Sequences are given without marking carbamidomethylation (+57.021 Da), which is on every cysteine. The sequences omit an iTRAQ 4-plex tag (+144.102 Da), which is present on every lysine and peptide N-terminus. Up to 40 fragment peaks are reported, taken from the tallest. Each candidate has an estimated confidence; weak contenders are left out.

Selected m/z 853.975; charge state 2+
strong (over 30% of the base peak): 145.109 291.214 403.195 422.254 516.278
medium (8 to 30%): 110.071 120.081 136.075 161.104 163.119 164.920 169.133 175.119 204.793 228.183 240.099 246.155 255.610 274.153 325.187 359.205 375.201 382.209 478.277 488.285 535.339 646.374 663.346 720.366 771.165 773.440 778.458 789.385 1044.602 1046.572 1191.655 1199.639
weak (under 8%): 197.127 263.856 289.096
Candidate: EEIFGPVQQIMK
ID confidence: confident, 99%
Formula: C72[13C]6H127N17[15N]2O21S
Observed mass: 1705.935 Da
Stretches of unproven order: P6-Q9
Fragment assignments:
120.081,imm. F
145.109,cleaved tag
169.133,int(PV-CO)
197.127,int(PV)
246.155,a1
274.153,b1
291.214,y1
325.187,int(PVQ)
375.201,a2
382.209,int(GPVQ)
403.195,b2
422.254,y2
488.285,a3
516.278,b3
535.339,y3
646.374,y4-NH3
663.346,b4
720.366,b5
1044.602,y8
1191.655,y9

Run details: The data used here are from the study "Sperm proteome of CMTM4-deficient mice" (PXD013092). Species of origin: Mus musculus. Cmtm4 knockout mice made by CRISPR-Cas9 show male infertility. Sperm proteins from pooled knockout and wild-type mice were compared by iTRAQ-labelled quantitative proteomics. Digestion was done with trypsin. Instrument | Q Exactive.